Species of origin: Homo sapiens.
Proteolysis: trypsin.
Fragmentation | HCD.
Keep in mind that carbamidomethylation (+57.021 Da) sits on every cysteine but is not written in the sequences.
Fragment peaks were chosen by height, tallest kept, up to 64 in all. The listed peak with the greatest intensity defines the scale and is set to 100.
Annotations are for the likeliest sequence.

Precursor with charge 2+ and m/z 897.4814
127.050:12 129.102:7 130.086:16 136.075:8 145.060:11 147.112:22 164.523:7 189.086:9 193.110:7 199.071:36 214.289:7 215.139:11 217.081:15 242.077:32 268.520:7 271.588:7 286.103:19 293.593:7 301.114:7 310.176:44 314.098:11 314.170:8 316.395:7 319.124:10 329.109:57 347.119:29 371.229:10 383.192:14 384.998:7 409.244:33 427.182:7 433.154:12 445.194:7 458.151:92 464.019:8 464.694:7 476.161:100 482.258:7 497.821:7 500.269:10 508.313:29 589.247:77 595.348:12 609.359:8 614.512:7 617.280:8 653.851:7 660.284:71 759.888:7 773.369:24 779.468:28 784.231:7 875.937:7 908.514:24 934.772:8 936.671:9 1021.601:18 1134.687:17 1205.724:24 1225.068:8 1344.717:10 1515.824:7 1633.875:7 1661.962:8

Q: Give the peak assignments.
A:
| m/z | ion |
|---|---|
| 147.112 | y(1)+ |
| 310.176 | y(2)+ |
| 409.244 | y(3)+ |
| 508.313 | y(4)+ |
| 609.359 | y(5)+ |
| 779.468 | y(7)+ |
| 908.514 | y(8)+ |
| 1021.601 | y(9)+ |
| 1134.687 | y(10)+ |
| 1205.724 | y(11)+ |
| 145.060 | b(1)+ |
| 347.119 | b(3)+ |
| 476.161 | b(4)+ |
| 589.247 | b(5)+ |
| 660.284 | b(6)+ |
| 773.369 | b(7)+ |
| 129.102 | y(1)-H2O+ |
| 130.086 | y(1)-NH3+ |
| 242.077 | b(2)-H2O+ |
| 329.109 | b(3)-H2O+ |
| 458.151 | b(4)-H2O+ |
| 319.124 | a(3)+ |
| 189.086 | internal SE-CO |
| 199.071 | internal SE-H2O |
| 215.139 | internal LT |
| 217.081 | internal SE |
| 314.170 | internal EIA |
| 371.229 | internal GLTV |
| 445.194 | internal DSEI |
| 136.075 | imm. Y |

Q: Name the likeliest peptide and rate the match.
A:
1. (carb)-TDSEIALLEGLTVVYK 0.99